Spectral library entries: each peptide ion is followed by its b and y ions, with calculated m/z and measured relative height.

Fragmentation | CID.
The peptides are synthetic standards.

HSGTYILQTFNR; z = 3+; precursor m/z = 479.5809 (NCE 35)
141.56 | 0.1 <b3²⁺>
145.08 | 0.1 <y2²⁺>
175.12 | 1.5 <y1>
192.09 | 0.2 <b4²⁺>
225.10 | 1.1 <b2>
269.14 | 4.9 <y4²⁺>
273.62 | 0.3 <b5²⁺>
282.12 | 0.1 <b3>
289.16 | 7.6 <y2>
330.16 | 19.3 <b6²⁺>
333.17 | 17.2 <y5²⁺>
383.17 | 1.2 <b4>
386.70 | 98.6 <b7²⁺>
389.71 | 17.6 <y6²⁺>
436.23 | 42.5 <y3>
446.26 | 1.8 <y7²⁺>
450.73 | 27.1 <b8²⁺>
501.26 | 48.1 <b9²⁺>
527.79 | 2.6 <y8²⁺>
537.28 | 46.9 <y4>
546.23 | 25.3 <b5>
574.79 | 3.6 <b10²⁺>
578.31 | 0.9 <y9²⁺>
631.81 | 4.6 <b11²⁺>
650.34 | 0.8 <y11²⁺>
659.31 | 100.0 <b6>
665.34 | 40.6 <y5>
772.40 | 19.1 <b7>
778.42 | 5.7 <y6>
900.46 | 4.0 <b8>
1001.51 | 0.2 <b9>

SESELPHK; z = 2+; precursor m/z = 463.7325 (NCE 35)
147.11 | 2.0 <y1>
217.08 | 30.3 <b2>
284.17 | 3.1 <y2>
304.11 | 3.6 <b3>
312.18 | 0.8 <y5²⁺>
355.70 | 25.0 <y6²⁺>
381.22 | 25.4 <y3>
390.68 | 0.4 <b7²⁺>
420.22 | 4.4 <y7²⁺>
433.16 | 4.8 <b4>
494.31 | 13.3 <y4>
546.24 | 5.7 <b5>
623.35 | 11.3 <y5>
643.29 | 1.1 <b6>
710.38 | 100.0 <y6>
780.35 | 12.7 <b7>
839.43 | 0.5 <y7>

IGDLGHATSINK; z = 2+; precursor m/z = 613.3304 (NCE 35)
261.16 | 29.0 <y2>
286.14 | 37.3 <b3>
297.16 | 1.4 <b6²⁺>
374.24 | 7.6 <y3>
383.20 | 0.9 <b8²⁺>
385.71 | 19.3 <y7²⁺>
399.22 | 7.5 <b4>
414.22 | 8.7 <y8²⁺>
456.25 | 16.4 <b5>
461.27 | 34.2 <y4>
470.76 | 81.8 <y9²⁺>
483.26 | 4.9 <b10²⁺>
528.28 | 49.2 <y10²⁺>
540.28 | 14.9 <b11²⁺>
556.79 | 86.4 <y11²⁺>
562.32 | 45.6 <y5>
593.30 | 39.8 <b6>
633.36 | 54.0 <y6>
664.34 | 31.8 <b7>
765.39 | 27.1 <b8>
770.42 | 55.7 <y7>
827.44 | 100.0 <y8>
852.42 | 10.1 <b9>
940.52 | 16.4 <y9>
965.51 | 33.5 <b10>
1055.55 | 6.1 <y10>
1079.55 | 45.5 <b11>
1112.57 | 7.9 <y11>

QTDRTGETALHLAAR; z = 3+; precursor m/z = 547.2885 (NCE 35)
159.10 | 0.2 <y3²⁺>
175.12 | 6.7 <y1>
230.11 | 0.8 <b2>
246.16 | 4.4 <y2>
251.12 | 7.6 <b4²⁺>
284.17 | 41.9 <y5²⁺>
317.19 | 32.5 <y3>
330.16 | 0.7 <b6²⁺>
340.71 | 18.3 <y6²⁺>
345.14 | 1.6 <b3>
376.23 | 5.1 <y7²⁺>
394.68 | 1.9 <b7²⁺>
426.76 | 51.5 <y8²⁺>
430.28 | 81.1 <y4>
445.20 | 7.5 <b8²⁺>
480.72 | 12.2 <b9²⁺>
491.28 | 2.2 <y9²⁺>
501.24 | 1.7 <b4>
537.26 | 4.6 <b10²⁺>
567.34 | 100.0 <y5>
570.31 | 2.4 <y11²⁺>
602.29 | 1.2 <b5>
605.79 | 24.7 <b11²⁺>
648.36 | 19.6 <y12²⁺>
659.31 | 1.0 <b6>
662.34 | 21.5 <b12²⁺>
680.42 | 27.6 <y6>
697.85 | 5.2 <b13²⁺>
705.88 | 15.5 <y13²⁺>
733.37 | 9.1 <b14²⁺>
751.46 | 9.3 <y7>
756.40 | 10.4 <y14²⁺>
788.35 | 13.5 <b7>
852.51 | 4.2 <y8>
889.40 | 3.3 <b8>
960.44 | 15.1 <b9>
981.55 | 0.3 <y9>
1038.57 | 1.4 <y10>
1073.52 | 23.3 <b10>
1139.62 | 0.1 <y11>

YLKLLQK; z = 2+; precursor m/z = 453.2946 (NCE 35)
147.11 | 4.4 <y1>
251.17 | 0.1 <y4²⁺>
275.17 | 3.1 <y2>
277.15 | 14.4 <b2>
315.22 | 8.5 <y5²⁺>
316.21 | 0.3 <b5²⁺>
371.76 | 9.1 <y6²⁺>
380.24 | 0.9 <b6²⁺>
388.26 | 9.9 <y3>
405.25 | 2.2 <b3>
501.34 | 28.2 <y4>
518.33 | 7.5 <b4>
629.43 | 100.0 <y5>
631.42 | 8.8 <b5>
742.52 | 12.2 <y6>
759.48 | 15.7 <b6>

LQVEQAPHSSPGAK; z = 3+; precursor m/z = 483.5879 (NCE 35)
138.09 | 0.1 <y3²⁺>
147.11 | 0.7 <y1>
186.62 | 0.5 <y4²⁺>
218.15 | 0.2 <y2>
230.13 | 0.2 <y5²⁺>
242.15 | 23.6 <b2>
275.17 | 0.4 <y3>
341.22 | 4.6 <b3>
342.18 | 1.7 <y7²⁺>
372.22 | 1.7 <y4>
390.70 | 3.3 <y8²⁺>
426.22 | 4.9 <y9²⁺>
452.24 | 1.1 <b8²⁺>
459.26 | 1.5 <y5>
470.26 | 1.4 <b4>
490.25 | 3.1 <y10²⁺>
539.27 | 0.9 <b10²⁺>
546.29 | 6.0 <y6>
554.77 | 21.8 <y11²⁺>
587.80 | 1.0 <b11²⁺>
598.32 | 0.7 <b5>
604.31 | 100.0 <y12²⁺>
616.31 | 0.6 <b12²⁺>
651.83 | 2.4 <b13²⁺>
668.34 | 7.2 <y13²⁺>
669.36 | 1.6 <b6>
683.35 | 0.6 <y7>
766.41 | 0.6 <b7>
780.40 | 4.3 <y8>
851.44 | 1.0 <y9>
903.47 | 0.1 <b8>
979.50 | 0.5 <y10>
990.50 | 0.1 <b9>
1077.53 | 0.1 <b10>
1174.59 | 0.1 <b11>

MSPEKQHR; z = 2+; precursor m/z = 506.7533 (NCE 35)
175.12 | 4.9 <y1>
219.08 | 2.0 <b2>
287.14 | 1.0 <b5²⁺>
312.18 | 4.8 <y2>
316.13 | 0.6 <b3>
349.19 | 1.2 <y5²⁺>
351.17 | 0.9 <b6²⁺>
397.72 | 100.0 <y6²⁺>
419.70 | 2.5 <b7²⁺>
440.24 | 7.1 <y3>
441.23 | 14.1 <y7²⁺>
445.18 | 5.0 <b4>
568.33 | 8.4 <y4>
573.27 | 2.8 <b5>
697.37 | 2.0 <y5>
701.33 | 1.5 <b6>
794.43 | 11.4 <y6>
838.39 | 6.6 <b7>
881.46 | 2.2 <y7>